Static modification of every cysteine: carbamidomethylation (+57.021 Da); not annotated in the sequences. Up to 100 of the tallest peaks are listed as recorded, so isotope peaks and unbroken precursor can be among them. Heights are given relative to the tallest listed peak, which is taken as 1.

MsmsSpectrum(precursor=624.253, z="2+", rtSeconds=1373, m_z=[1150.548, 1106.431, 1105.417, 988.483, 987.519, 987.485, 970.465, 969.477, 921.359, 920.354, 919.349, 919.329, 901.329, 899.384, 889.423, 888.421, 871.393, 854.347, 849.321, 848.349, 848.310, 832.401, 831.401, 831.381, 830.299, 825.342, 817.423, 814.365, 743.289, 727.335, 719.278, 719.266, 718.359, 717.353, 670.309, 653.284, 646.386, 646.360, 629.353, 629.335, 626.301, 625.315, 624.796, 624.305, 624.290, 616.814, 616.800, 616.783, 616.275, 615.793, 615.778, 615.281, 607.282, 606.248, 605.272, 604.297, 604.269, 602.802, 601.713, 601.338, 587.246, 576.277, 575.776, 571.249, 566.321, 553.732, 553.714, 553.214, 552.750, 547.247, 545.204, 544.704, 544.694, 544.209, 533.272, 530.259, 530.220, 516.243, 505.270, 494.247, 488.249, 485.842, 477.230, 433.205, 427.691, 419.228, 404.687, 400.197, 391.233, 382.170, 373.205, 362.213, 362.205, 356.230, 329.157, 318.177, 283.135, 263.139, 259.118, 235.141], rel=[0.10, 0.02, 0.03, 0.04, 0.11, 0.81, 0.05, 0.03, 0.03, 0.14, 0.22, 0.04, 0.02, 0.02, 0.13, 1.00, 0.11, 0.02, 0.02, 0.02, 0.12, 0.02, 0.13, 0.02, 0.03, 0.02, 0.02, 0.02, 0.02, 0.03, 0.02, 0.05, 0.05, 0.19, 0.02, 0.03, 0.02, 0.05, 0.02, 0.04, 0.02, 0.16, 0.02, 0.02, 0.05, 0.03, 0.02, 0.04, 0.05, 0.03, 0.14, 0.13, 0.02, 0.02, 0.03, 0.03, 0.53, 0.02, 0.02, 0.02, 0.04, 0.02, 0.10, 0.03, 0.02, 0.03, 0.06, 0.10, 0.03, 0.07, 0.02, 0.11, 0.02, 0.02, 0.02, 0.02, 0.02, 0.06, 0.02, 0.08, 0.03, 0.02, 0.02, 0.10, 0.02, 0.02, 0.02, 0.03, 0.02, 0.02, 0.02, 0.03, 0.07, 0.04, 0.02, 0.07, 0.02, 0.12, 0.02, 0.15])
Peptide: AAWAEY[+79.9663]EAEK, highly likely
Modified residues: phosphorylation on Y6
Chemical formula: C53H75N12O21P
Share of listed intensity explained: 15%
Bonds covered: 5 of 9
Protein's organism: Homo sapiens
Residues the ladder does not order: Y6-E7, A8-K10
Fragment matches:
m/z 329.157: b3
m/z 400.197: b4
m/z 544.209: y8-H2O++
m/z 544.704: y8-NH3++
m/z 545.204: y8-NH3++ M+1
m/z 553.214: y8++
m/z 553.714: y8++ M+1
m/z 719.266: y5
m/z 830.299: y6-H2O
m/z 848.310: y6
m/z 849.321: y6 M+1
m/z 901.329: b7
m/z 919.349: y7
m/z 920.354: y7 M+1
m/z 921.359: y7 M+2
m/z 1105.417: y8

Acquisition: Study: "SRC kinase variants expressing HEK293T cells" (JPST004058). Sample origin: Homo sapiens. Proteins were proteolysed with trypsin.